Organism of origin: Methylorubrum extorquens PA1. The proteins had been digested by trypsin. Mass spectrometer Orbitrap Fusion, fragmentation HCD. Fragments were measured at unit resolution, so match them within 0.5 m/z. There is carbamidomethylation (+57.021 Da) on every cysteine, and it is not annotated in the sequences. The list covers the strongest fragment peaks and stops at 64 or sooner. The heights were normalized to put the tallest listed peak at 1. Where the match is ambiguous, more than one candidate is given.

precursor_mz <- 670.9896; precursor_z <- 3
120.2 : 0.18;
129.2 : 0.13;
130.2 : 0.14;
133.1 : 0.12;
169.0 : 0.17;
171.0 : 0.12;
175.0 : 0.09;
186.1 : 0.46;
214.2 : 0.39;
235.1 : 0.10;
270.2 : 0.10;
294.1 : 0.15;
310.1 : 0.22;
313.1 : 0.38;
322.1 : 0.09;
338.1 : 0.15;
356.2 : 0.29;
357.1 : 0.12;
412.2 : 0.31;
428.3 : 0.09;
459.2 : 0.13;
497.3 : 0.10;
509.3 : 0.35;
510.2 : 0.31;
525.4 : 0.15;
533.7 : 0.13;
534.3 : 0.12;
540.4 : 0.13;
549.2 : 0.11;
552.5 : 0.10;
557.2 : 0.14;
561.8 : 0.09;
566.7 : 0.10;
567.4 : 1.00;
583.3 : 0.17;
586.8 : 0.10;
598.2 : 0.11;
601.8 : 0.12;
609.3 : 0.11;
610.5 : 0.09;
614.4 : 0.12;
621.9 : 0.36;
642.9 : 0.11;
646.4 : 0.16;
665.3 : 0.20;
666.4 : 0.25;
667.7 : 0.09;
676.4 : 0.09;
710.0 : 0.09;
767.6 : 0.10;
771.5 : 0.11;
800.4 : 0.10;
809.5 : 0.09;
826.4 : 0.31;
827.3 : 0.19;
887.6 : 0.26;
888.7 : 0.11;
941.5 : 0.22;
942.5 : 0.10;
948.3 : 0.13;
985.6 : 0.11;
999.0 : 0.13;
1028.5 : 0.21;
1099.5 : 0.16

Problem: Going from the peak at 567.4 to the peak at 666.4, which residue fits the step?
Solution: For a gap of 99.0, the match is valine (V), with residue mass 99.1.

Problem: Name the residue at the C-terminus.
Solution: Arginine (R).

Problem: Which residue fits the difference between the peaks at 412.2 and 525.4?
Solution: The match is leucine or isoleucine (L/I): gap 113.2, residue mass 113.1.

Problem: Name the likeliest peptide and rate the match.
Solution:
  NVVVIGGGDTASDCVGTSFR | 0.99

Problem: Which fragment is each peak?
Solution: 120.2 (Imm-F); 175.0 (y1+); 186.1 (a2+); 214.2 (b2+); 313.1 (b3+); 322.1 (y2+); 412.2 (b4+); 497.3 (a5+); 525.4 (b5+); 567.4 (y5+); 665.3 (prec-H2O+++); 666.4 (y6+); 800.4 (y16++); 826.4 (y7+); 827.3 (y7+ isotope); 941.5 (y8+); 942.5 (y8+ isotope); 1028.5 (y9+); 1099.5 (y10+)

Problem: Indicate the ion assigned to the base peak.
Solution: m/z 567.4 represents y5+, namely the last 5 residues (GTSFR), charge 1+.

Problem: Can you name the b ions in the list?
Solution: b2, b3, b4 and b5.